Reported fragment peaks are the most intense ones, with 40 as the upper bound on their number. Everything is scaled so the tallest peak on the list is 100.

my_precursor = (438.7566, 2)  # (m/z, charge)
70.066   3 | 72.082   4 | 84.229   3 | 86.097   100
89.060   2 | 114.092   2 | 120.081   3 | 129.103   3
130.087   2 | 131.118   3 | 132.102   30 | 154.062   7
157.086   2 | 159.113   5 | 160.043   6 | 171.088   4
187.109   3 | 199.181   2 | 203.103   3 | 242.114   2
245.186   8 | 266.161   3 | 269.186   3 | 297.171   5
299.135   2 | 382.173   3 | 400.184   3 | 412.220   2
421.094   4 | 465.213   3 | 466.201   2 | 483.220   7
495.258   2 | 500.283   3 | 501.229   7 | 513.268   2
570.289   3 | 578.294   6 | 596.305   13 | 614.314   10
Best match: TTGTGTLLL
Certainty: 90%
Next best: none found
Elemental formula: C38H69N9O14 | Error: +2.6 ppm | Matched intensity: 59% | Cleavages seen: 3 of 8 | Measured neutral mass: 875.499 Da
Peak labels:
70.066   3 [unassigned] | 72.082   4 [unassigned] | 84.229   3 [unassigned] | 86.097   100 [Imm-L/I]
89.060   2 [unassigned] | 114.092   2 [y1-H2O] | 120.081   3 [unassigned] | 129.103   3 [unassigned]
130.087   2 [unassigned] | 131.118   3 [unassigned] | 132.102   30 [y1] | 154.062   7 [unassigned]
157.086   2 [unassigned] | 159.113   5 [unassigned] | 160.043   6 [unassigned] | 171.088   4 [unassigned]
187.109   3 [unassigned] | 199.181   2 [unassigned] | 203.103   3 [b2] | 242.114   2 [b3-H2O]
245.186   8 [y2] | 266.161   3 [unassigned] | 269.186   3 [unassigned] | 297.171   5 [unassigned]
299.135   2 [unassigned] | 382.173   3 [unassigned] | 400.184   3 [b5-H2O] | 412.220   2 [unassigned]
421.094   4 [unassigned] | 465.213   3 [unassigned] | 466.201   2 [unassigned] | 483.220   7 [unassigned]
495.258   2 [unassigned] | 500.283   3 [unassigned] | 501.229   7 [b6-H2O] | 513.268   2 [unassigned]
570.289   3 [unassigned] | 578.294   6 [unassigned] | 596.305   13 [unassigned] | 614.314   10 [b7-H2O]

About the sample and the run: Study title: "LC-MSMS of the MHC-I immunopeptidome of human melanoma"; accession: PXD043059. The sample analysed here came from Homo sapiens. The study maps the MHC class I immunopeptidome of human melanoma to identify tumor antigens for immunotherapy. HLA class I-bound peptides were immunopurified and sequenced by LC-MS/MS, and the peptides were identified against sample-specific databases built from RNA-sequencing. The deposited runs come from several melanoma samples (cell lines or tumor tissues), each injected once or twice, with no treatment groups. The sample: extract: MHC class I immunoprecipitated peptides. Sample preparation did not include digestion with a protease. Spectra from orbitrap.